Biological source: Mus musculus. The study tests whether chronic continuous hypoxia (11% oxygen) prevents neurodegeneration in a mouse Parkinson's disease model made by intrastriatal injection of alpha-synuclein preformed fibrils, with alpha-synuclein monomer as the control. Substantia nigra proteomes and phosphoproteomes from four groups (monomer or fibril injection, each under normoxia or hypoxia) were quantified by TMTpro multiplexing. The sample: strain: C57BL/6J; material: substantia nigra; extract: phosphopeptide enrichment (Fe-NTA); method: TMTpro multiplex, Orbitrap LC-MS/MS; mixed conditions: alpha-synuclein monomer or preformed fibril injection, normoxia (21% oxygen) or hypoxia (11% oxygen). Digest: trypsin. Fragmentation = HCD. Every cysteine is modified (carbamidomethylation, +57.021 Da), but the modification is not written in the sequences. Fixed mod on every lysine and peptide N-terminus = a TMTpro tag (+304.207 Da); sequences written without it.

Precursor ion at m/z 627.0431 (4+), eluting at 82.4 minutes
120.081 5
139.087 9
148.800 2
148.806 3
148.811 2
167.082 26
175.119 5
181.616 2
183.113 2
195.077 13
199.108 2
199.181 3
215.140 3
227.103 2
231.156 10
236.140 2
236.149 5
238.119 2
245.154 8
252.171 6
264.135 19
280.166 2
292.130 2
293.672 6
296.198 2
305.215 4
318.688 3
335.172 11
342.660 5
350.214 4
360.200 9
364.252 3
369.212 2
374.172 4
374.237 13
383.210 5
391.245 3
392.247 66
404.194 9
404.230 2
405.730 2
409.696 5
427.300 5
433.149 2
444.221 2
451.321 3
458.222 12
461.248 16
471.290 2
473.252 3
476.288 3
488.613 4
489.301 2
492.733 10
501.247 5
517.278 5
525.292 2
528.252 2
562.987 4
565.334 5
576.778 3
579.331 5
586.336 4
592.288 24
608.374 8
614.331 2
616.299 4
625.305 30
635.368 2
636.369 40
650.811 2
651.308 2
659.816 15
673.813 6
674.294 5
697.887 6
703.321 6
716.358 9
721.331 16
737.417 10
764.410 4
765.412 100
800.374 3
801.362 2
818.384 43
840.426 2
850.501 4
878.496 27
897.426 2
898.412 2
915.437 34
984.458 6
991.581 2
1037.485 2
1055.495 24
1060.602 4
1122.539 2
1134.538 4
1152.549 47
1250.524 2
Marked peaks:
  175.119 y1 +R
  360.200 y3 +GQ
  461.248 y4 +T
  592.288 y5 +M
  721.331 y6 +E
  818.384 y7 +P
  409.696 y7²⁺
  915.437 y8 +P
  458.222 y8²⁺
  1250.524 y11 +PAS[Phospho]
  674.294 y12²⁺ +P
  392.247 b1 +S
  489.301 b2 +P
  636.369 b3 +F
  765.412 b4 +E
  878.496 b5 +I
  991.581 b6 +I
  444.221 y4-NH3
  703.321 y6-H2O
  800.374 y7-H2O
  801.362 y7-NH3
  897.426 y8-H2O
  898.412 y8-NH3
  984.458 y9-H3PO4
  492.733 y9-H3PO4²⁺
  1055.495 y10-H3PO4
  528.252 y10-H3PO4²⁺
  1152.549 y11-H3PO4
  576.778 y11-H3PO4²⁺
  625.305 y12-H3PO4²⁺
  471.290 b2-H2O
  1060.602 b7-H3PO4
  364.252 a1
  608.374 a3
  737.417 a4
  850.501 a5
  199.108 PE-CO internal
  227.103 PE internal
  374.172 PFE internal
  433.149 S[Phospho]PPA internal
  120.081 immonium F
  305.215 cleaved tag
Top hit: SPFEIIS[Phospho]PPAS[Phospho]PPEMTGQR
Confidence: near certain
Could also be: n/a
Modified residues: phosphorylation on S7 and phosphorylation on S11
Error: +1.9 ppm
Intensity explained: 67%
Bonds covered: 15 of 18
Source protein: Microtubule-associated protein 1A (Map1a, Q9QYR6)
Protein positions: 1762-1780
Order not shown by the fragments: P9-S11, G17-Q18